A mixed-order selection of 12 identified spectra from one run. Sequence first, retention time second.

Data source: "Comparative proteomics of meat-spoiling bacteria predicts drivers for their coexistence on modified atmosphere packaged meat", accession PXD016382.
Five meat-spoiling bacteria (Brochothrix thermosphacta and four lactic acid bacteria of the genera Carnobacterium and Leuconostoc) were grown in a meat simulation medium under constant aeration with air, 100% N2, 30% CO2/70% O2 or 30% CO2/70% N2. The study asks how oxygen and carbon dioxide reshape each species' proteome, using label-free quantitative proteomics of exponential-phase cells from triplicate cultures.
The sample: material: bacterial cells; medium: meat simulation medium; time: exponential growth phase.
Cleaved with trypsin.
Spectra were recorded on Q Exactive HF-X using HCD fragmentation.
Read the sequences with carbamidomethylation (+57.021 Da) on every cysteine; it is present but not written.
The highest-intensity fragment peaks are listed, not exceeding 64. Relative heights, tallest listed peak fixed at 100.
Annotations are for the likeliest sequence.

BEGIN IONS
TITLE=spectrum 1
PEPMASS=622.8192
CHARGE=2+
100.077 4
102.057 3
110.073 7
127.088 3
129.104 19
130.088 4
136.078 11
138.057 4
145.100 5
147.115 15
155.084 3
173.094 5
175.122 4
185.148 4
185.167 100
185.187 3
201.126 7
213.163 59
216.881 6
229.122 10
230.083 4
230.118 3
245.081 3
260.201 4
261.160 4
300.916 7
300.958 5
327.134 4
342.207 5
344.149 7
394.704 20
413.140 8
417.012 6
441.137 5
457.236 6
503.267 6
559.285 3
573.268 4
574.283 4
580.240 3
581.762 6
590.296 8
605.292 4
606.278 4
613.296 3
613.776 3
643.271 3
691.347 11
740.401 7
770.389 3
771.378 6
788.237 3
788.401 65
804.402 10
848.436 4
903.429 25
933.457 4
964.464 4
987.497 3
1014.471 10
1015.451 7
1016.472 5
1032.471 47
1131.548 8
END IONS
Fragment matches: y1 +K = 147.115, y2 +N = 261.160, y4 +NQ = 503.267, y5 +S = 590.296, y6 +T = 691.347, y7 +P = 788.401, y7²⁺ = 394.704, y8 +D = 903.429, y9 +E = 1032.471, y10 +V = 1131.548, b2 +IV = 213.163, b3 +E = 342.207, b4 +D = 457.236, y1-H2O = 129.104, y1-NH3 = 130.088, y5-NH3 = 573.268, y7-H2O = 770.389, y7-NH3 = 771.378, y9-H2O = 1014.471, y9-NH3 = 1015.451, a2 = 185.167, internal VE-CO = 201.126, internal VE = 229.122, internal ED = 245.081, internal VED = 344.149, imm E = 102.057
Candidates:
* IVEDPTSNQNK [0.99]
tR = 25.6 min

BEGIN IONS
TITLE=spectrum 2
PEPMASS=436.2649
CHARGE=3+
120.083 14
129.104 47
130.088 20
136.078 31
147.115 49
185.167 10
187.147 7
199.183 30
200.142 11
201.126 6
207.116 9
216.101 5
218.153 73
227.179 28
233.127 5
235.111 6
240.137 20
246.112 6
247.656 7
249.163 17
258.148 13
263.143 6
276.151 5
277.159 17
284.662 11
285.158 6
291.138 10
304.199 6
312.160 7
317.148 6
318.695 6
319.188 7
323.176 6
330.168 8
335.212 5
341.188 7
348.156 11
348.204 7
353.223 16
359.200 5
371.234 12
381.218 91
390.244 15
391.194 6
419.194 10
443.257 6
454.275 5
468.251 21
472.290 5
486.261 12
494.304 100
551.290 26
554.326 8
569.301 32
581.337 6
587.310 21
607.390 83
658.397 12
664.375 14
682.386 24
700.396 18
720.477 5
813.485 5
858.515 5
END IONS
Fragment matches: y1 +K = 147.115, y2 +A = 218.153, y3 +Y = 381.218, y4 +L = 494.304, y4²⁺ = 247.656, y5 +L = 607.390, y5²⁺ = 304.199, y6 +L = 720.477, b2 +EK = 258.148, b3 +L = 371.234, b4 +D = 486.261, b5 +T = 587.310, b6 +L = 700.396, b7 +L = 813.485, y1-H2O = 129.104, y1-NH3 = 130.088, y2-H2O = 200.142, y2-NH3 = 201.126, b2-H2O = 240.137, b3-H2O = 353.223, b4-H2O = 468.251, b5-H2O = 569.301, b5-H2O²⁺ = 285.158, b6-H2O = 682.386, internal LL-CO = 199.183, internal YA-CO = 207.116, internal LL = 227.179, internal YA = 235.111, internal LY-CO = 249.163, internal LY = 277.159, internal LDT-H2O = 312.160, internal LDT = 330.168, internal LLY = 390.244, internal LDTL = 443.257, imm Y = 136.078
Candidates:
* EKLDTLLLYAK [0.99]
tR = 50.0 min

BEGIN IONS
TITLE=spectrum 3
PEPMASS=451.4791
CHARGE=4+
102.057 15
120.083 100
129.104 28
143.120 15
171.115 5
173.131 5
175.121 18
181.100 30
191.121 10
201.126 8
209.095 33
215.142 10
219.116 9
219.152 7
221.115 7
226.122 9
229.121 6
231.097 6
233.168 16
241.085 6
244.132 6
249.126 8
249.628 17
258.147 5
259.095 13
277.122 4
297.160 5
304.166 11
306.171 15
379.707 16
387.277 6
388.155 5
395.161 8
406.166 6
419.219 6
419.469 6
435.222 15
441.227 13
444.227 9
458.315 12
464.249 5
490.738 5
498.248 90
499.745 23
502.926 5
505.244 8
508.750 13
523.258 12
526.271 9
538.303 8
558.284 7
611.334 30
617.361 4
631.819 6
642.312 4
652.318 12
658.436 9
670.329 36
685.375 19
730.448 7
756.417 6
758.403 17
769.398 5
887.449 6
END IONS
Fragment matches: y1 +R = 175.121, y2 +E = 304.166, y3 +H = 441.227, y3²⁺ = 221.115, y4 +G = 498.248, y4²⁺ = 249.628, y5 +I = 611.334, y5²⁺ = 306.171, y6 +F = 758.403, y6²⁺ = 379.707, y7 +E = 887.449, y7²⁺ = 444.227, y8²⁺ +E = 508.750, y9²⁺ +V = 558.284, y10²⁺ +F = 631.819, y11³⁺ +K = 464.249, y13³⁺ +AD = 526.271, y14⁴⁺ +P = 419.219, y7-H2O²⁺ = 435.222, y8-H2O²⁺ = 499.745, b2-H2O = 209.095, b4-H2O = 395.161, b5-H2O = 523.258, b6-H2O = 670.329, b7-H2O = 769.398, a1 = 102.057, internal IG-CO = 143.120, internal IG = 171.115, internal VE-CO = 201.126, internal VE = 229.121, internal EE-H2O = 241.085, internal DK = 244.132, internal EF-CO = 249.126, internal EE = 259.095, internal EF = 277.122, internal EEF-H2O = 388.155, internal EEF = 406.166, imm F = 120.083, y14⁴⁺ 13C = 419.469
Candidates:
* EPADKFVEEFIGHER [0.99]
tR = 52.0 min

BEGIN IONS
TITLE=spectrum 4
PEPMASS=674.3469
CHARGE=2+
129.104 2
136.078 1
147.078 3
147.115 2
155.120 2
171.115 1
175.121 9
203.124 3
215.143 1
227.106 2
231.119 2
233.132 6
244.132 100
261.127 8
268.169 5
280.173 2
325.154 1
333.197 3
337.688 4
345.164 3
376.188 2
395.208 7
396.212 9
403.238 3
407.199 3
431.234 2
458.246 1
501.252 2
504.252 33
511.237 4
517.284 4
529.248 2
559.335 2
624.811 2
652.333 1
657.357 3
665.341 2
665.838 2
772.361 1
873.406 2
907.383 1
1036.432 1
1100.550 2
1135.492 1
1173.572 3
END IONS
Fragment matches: y1 +R = 175.121, y3 +VE = 403.238, y4 +R = 559.335, y5²⁺ +D = 337.688, y10²⁺ = 624.811, b2 +VM = 231.119, b3 +N = 345.164, b4 +L = 458.246, b10 = 1173.572, y9-NH3 = 1100.550, a2 = 203.124, parent-H2O²⁺ = 665.341, parent-NH3²⁺ = 665.838
Candidates:
* VMNLTDDRVER [0.99]
tR = 35.0 min

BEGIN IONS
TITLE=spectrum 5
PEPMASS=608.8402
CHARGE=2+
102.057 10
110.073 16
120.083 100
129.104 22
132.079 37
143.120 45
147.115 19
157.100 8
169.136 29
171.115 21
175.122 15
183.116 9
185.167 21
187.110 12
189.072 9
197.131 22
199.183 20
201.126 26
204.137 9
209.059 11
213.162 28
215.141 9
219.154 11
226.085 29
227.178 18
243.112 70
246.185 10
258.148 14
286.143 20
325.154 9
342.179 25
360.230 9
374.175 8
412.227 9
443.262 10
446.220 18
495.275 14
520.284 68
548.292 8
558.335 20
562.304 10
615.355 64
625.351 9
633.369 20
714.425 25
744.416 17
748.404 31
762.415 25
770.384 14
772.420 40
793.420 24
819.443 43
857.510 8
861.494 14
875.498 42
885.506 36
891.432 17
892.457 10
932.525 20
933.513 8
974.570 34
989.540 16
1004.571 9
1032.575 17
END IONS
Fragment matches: y1 +K = 147.115, y4 +PFE = 520.284, y5 +L = 633.369, y6 +E = 762.415, y7 +I = 875.498, y8 +V = 974.570, b2 +NQ = 243.112, b3 +V = 342.179, y1-H2O = 129.104, y2-H2O = 258.148, y5-H2O = 615.355, b2-NH3 = 226.085, b3-NH3 = 325.154, internal PFE = 374.175, imm E = 102.057, imm F = 120.083
Candidates:
* NQVIELPFEK [0.99]
tR = 53.4 min

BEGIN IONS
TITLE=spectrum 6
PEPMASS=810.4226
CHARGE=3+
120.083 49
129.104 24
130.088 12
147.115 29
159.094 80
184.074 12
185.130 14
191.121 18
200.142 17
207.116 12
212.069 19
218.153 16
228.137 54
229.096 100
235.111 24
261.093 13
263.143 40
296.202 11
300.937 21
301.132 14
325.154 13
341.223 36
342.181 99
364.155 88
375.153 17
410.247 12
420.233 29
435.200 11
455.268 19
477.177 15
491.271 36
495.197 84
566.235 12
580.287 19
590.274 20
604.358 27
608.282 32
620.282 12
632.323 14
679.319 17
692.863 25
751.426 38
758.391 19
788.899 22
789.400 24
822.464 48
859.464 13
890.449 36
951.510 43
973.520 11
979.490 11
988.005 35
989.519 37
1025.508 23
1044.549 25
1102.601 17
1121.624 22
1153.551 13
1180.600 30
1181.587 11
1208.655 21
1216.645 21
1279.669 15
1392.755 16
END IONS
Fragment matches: y1 +K = 147.115, y3 +CI = 420.233, y4 +A = 491.271, y5 +I = 604.358, y6 +F = 751.426, y7 +A = 822.464, y8 +E = 951.510, y10 +GL = 1121.624, y11 +S = 1208.655, y18²⁺ = 988.005, y19²⁺ +I = 1044.549, b2 +NN = 229.096, b3 +I = 342.181, b4 +I = 455.268, y1-H2O = 129.104, y1-NH3 = 130.088, y18-NH3²⁺ = 979.490, b2-NH3 = 212.069, b3-NH3 = 325.154, internal NII = 341.223, imm F = 120.083
Candidates:
* NNIIPAHEANFSGLEAFIACIK [0.99]
tR = 62.2 min

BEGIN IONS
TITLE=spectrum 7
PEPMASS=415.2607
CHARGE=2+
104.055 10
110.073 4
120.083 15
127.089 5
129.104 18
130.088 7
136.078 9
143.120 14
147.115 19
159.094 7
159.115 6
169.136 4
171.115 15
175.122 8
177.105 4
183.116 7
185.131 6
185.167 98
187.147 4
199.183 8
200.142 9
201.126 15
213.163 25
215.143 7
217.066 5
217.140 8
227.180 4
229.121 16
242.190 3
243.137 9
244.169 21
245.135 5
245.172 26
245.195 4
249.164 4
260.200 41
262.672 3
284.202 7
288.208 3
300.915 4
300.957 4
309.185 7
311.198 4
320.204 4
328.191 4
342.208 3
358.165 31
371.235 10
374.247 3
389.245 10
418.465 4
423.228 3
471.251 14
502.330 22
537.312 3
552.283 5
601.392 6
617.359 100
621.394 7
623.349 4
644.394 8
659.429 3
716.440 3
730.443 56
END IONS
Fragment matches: y1 +K = 147.115, y2 +L = 260.200, y3 +E = 389.245, y4 +L = 502.330, y5 +D = 617.359, y5²⁺ = 309.185, y6 +I = 730.443, b2 +VI = 213.163, b3 +D = 328.191, y1-H2O = 129.104, y1-NH3 = 130.088, y2-H2O = 242.190, y3-H2O = 371.235, a2 = 185.167, internal ID-CO = 201.126, internal LE-CO = 215.143, internal ID = 229.121, internal LE = 243.137, internal IDL = 342.208, internal DLE = 358.165, internal IDLE = 471.251
Candidates:
* VIDLELK [0.98]
tR = 47.9 min

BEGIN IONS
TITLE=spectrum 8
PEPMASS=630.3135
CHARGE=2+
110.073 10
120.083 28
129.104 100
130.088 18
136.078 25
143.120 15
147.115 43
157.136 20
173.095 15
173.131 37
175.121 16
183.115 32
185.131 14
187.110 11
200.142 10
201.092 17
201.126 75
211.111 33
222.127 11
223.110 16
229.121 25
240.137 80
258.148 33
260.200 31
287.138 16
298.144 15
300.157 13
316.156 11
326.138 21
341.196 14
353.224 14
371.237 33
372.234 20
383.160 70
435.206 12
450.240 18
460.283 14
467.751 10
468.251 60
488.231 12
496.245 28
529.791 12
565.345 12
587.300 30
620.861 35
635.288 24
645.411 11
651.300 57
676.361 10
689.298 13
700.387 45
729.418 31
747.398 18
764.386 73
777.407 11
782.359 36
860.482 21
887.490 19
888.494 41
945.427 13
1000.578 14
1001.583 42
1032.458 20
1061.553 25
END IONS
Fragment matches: y1 +K = 147.115, y3 +GH = 341.196, y4 +M[+15.9949] = 488.231, y5 +Y = 651.300, y6 +I = 764.386, y8²⁺ +GI = 467.751, b2 +[-17.0265]-QV = 211.111, b3 +D = 326.138, b4 +G = 383.160, b5 +I = 496.245, y1-H2O = 129.104, y1-NH3 = 130.088, y5-CH4SO = 587.300, y6-CH4SO = 700.387, a2 = 183.115, a3 = 298.144, a5 = 468.251, imm H = 110.073, imm Y = 136.078
Candidates:
* [-17.0265]-QVDGIIYM[+15.9949]GHK [0.90]
Likely co-fragmented peptide: DLSYFAECQK [z=2] - b2 = 229.121, b3 = 316.156, y3 = 435.206, y5 = 635.288, y6 = 782.359, y7 = 945.427, y8 = 1032.458
tR = 44.0 min

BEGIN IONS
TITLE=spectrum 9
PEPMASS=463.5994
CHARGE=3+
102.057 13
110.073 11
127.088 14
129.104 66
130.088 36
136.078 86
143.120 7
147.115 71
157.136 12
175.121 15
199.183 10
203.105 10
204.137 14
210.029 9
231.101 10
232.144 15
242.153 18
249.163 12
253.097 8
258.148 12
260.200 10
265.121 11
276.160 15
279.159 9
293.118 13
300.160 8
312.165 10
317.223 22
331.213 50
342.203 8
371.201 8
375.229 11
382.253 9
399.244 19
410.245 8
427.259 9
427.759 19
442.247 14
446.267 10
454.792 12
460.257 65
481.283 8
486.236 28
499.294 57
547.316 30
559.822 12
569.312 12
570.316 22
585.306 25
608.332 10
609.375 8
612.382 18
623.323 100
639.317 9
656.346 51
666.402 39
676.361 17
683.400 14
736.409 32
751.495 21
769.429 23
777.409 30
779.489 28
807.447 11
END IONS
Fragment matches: y1 +K = 147.115, y2 +E = 276.160, y3 +V = 375.229, y4 +A = 446.267, y5 +T = 547.316, y6 +E = 676.361, y7 +T = 777.409, b5 = 499.294, b6 +I = 612.382, y1-H2O = 129.104, y1-NH3 = 130.088, y2-H2O = 258.148, b4-H2O = 410.245, b5-H2O = 481.283, internal AID = 300.160, imm E = 102.057
Candidates:
* KAIDAITETAVEK [0.99]
tR = 37.2 min

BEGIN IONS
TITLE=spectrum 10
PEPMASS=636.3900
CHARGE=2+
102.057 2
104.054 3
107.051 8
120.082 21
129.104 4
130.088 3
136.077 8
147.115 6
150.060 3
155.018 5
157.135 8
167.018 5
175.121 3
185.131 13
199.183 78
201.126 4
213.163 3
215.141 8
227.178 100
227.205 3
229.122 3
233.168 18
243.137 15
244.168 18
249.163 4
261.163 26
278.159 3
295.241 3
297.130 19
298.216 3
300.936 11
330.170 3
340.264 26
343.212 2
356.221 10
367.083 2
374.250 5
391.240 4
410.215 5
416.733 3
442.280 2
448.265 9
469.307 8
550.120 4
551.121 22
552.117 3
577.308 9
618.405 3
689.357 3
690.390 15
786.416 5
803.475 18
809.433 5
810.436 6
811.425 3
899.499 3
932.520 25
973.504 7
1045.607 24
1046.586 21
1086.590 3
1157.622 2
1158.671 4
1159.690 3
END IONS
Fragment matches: y1 +K = 147.115, y2 +P = 244.168, y3 +F = 391.240, y4 +G = 448.265, y5 +E = 577.308, y6 +L = 690.390, y7 +I = 803.475, y8 +E = 932.520, y9 +I = 1045.607, b2 +LL = 227.178, b3 +I = 340.264, b4 +E = 469.307, y1-H2O = 129.104, y1-NH3 = 130.088, a2 = 199.183, internal IE-CO = 215.141, internal IE = 243.137, internal LIE = 356.221, imm E = 102.057, imm F = 120.082
Candidates:
* LLIEILEGFPK [0.99]
tR = 65.2 min

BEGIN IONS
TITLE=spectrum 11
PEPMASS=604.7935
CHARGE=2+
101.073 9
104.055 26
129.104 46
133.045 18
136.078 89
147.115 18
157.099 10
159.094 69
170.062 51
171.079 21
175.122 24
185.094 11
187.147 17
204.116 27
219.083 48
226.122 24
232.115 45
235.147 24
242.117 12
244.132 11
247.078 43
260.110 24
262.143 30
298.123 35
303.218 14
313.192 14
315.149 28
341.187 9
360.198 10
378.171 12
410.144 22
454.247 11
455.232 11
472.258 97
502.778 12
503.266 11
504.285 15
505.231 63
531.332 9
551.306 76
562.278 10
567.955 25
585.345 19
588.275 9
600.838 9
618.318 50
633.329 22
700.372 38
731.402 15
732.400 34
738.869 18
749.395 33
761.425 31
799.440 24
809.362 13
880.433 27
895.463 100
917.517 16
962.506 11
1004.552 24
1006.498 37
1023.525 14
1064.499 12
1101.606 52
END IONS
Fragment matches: y1 +K = 147.115, y5 = 472.258, y6 +I = 585.345, y7 +D = 700.372, y8 +V = 799.440, y9 +Y = 962.506, b2 +DM = 247.078, b3 +Y = 410.144, y1-H2O = 129.104, y5-NH3 = 455.232, a2 = 219.083, internal YVD = 378.171, imm M = 104.055, imm Y = 136.078
Candidates:
* DMYVDIPGNGK [0.99]
Likely co-fragmented peptide: WQYVEEISR [z=2] - y1 = 175.122, b2 = 315.149, y4 = 504.285, y5 = 633.329, y6 = 732.400, y7 = 895.463, y8 = 1023.525
tR = 44.2 min

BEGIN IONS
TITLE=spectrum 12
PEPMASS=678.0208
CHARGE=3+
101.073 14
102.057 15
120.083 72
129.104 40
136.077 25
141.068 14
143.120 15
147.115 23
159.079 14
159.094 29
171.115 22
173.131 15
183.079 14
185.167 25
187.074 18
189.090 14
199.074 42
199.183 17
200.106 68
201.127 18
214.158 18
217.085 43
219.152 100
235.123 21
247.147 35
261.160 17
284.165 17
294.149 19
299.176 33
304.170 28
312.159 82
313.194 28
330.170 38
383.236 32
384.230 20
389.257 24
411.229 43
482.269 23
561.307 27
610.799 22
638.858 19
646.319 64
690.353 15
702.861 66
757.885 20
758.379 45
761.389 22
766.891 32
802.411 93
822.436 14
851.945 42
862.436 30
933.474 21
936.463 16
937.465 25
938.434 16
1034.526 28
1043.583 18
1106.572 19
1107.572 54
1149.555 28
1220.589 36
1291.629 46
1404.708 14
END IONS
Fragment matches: y1 +K = 147.115, y2 +N = 261.160, y3 +K = 389.257, y5 +GD = 561.307, y6 +E = 690.353, y7 +A = 761.389, y8 +T = 862.436, y9 +A = 933.474, y10 +T = 1034.526, y11 +D = 1149.555, y12 +A = 1220.589, y12²⁺ = 610.799, y13 +A = 1291.629, y13²⁺ = 646.319, y14 +I = 1404.708, y14²⁺ = 702.861, y15²⁺ +Q = 766.891, y16²⁺ +A = 802.411, y17²⁺ +V = 851.945, b2 +ES = 217.085, b3 +I = 330.170, y1-H2O = 129.104, y15-H2O²⁺ = 757.885, y15-NH3²⁺ = 758.379, b2-H2O = 199.074, b3-H2O = 312.159, b4-H2O = 411.229, b5-H2O = 482.269, a1 = 102.057, a2 = 189.090, internal VA-CO = 143.120, internal AD-CO = 159.079, internal VA = 171.115, internal SI-CO = 173.131, internal AD = 187.074, internal AQ = 200.106, internal SI = 201.127, internal VAQ = 299.176, internal AQI = 313.194, internal AQIA = 384.230, imm Q = 101.073
Candidates:
* ESIVAQIAADTATAEGDKNK [0.99]
tR = 51.6 min